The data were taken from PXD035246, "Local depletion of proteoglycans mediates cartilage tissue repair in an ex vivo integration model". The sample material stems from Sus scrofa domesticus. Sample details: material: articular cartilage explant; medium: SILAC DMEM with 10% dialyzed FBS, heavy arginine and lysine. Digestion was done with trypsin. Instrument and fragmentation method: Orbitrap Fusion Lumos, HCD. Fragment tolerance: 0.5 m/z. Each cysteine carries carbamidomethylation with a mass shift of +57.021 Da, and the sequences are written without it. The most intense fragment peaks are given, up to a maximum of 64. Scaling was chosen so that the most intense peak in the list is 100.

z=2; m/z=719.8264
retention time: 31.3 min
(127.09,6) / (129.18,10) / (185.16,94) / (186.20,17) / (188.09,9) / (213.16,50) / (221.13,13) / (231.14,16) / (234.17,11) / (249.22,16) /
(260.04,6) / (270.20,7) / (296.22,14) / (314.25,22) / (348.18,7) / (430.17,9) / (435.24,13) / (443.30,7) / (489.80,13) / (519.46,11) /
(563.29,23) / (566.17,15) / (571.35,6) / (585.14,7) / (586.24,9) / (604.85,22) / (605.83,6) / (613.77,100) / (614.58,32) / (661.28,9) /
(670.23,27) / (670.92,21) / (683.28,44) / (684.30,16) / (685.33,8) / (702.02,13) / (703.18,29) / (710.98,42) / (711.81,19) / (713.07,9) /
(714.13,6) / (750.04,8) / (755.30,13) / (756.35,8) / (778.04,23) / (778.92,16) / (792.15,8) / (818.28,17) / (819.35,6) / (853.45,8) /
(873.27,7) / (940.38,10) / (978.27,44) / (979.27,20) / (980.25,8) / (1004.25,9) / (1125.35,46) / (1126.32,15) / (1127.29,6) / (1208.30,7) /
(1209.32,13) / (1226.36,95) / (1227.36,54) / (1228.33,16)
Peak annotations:
234.17	y2 +SK
348.18	y3 +N
435.24	y4 +S
566.17	y5 +M
703.18	y6 +H
818.28	y7 +D
978.27	y8 +C
489.80	y8 2+
1125.35	y9 +F
563.29	y9 2+
1226.36	y10 +T
613.77	y10 2+
670.23	y11 2+ +I
213.16	b2 +VI
314.25	b3 +T
873.27	b7
1004.25	b8 +M
1208.30	y10-H2O
1209.32	y10-NH3
296.22	b3-H2O
443.30	b4-H2O
185.16	a2
710.98	precursor-H2O 2+
819.35	y7 M+1
979.27	y8 M+1
1126.32	y9 M+1
1227.36	y10 M+1
Best candidate: VITFCDHMSNSK
Confidence: very strong, 99%
Mods: only the fixed ones | Chemical formula: C60H95N17O20S2 | Backbone bonds with an ion: 10 of 11 | Residues the ladder does not order: S11-K12